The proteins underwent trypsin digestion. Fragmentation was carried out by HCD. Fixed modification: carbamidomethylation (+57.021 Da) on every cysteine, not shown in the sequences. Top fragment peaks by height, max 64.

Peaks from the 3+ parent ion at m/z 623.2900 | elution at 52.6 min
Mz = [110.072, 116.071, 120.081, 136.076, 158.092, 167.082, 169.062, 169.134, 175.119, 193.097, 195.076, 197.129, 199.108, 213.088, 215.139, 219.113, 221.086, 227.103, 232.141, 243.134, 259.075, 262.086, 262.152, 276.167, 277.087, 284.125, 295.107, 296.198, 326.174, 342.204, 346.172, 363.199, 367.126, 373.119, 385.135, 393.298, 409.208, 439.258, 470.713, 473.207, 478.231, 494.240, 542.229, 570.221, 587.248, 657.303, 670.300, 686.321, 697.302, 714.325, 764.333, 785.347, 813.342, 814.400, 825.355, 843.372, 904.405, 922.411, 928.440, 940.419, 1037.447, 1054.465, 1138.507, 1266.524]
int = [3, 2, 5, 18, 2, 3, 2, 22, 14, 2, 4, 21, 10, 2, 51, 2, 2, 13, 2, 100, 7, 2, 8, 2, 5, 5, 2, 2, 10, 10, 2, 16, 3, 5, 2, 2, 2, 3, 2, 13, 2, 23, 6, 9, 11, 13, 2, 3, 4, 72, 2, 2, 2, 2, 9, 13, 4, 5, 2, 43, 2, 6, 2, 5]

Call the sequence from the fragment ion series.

The neutral mass calculated from the precursor m/z 623.2900 and charge 3+ is 1866.848 Da.

y ladder (C-terminus first), start = water + proton (19.018):
y1 175.119: +156.101 = R
y2 262.152: +87.033 = S
y3 363.199: +101.047 = T
y4 494.240: +131.041 = M
y5 657.303: +163.063 = Y
y6 714.325: +57.022 = G
y7 843.372: +129.047 = E
y8 940.419: +97.047 = P
y9 1054.465: +114.046 = N
Taking the last y ion from MH+ leaves 813.39 = a gap that this step does not resolve

Stepping through the b ions from the N-terminus, beginning from a proton (1.007):
b2 243.134: +242.127 = possibly E + L/I, or K + N
b3 342.204: +99.070 = V
b4 439.258: +97.054 = P
b ion 814.400: +375.142 = a gap that this step does not resolve
b ion 928.440: +114.040 = N

Reading, N- to C-terminus: {242.127}VP{375.142}NPEGYMTSR (unresolved stretches are given as masses).

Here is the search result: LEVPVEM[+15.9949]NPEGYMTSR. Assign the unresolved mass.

LE weighs 242.127, for the gap of 242.127.
VEM[+15.9949] weighs 375.146, for the gap of 375.142.
The whole peptide comes to 1866.849 Da, against 1866.848 measured.

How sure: 0.99
Fragment matches: 136.08 Imm-Y, 158.09 y1-NH3, 169.13 internal VP-CO, 175.12 y1, 197.13 internal VP, 199.11 internal PE-CO, 215.14 a2, 227.10 internal PE, 243.13 b2, 259.08 internal EM[+15.9949]-H2O, 262.09 internal M[+15.9949]N, 262.15 y2, 277.09 internal EM[+15.9949], 284.13 internal PEG, 296.20 internal VPV, 326.17 internal EVP, 342.20 b3, 346.17 y3-NH3, 363.20 y3, 439.26 b4, 470.71 y8++, 473.21 internal PVEM[+15.9949], 494.24 y4, 587.25 internal PVEM[+15.9949]N, 657.30 y5, 697.30 y6-NH3, 714.33 y6, 814.40 b7, 825.36 y7-H2O, 843.37 y7, 922.41 y8-H2O, 928.44 b8, 940.42 y8, 1037.45 y9-NH3, 1054.47 y9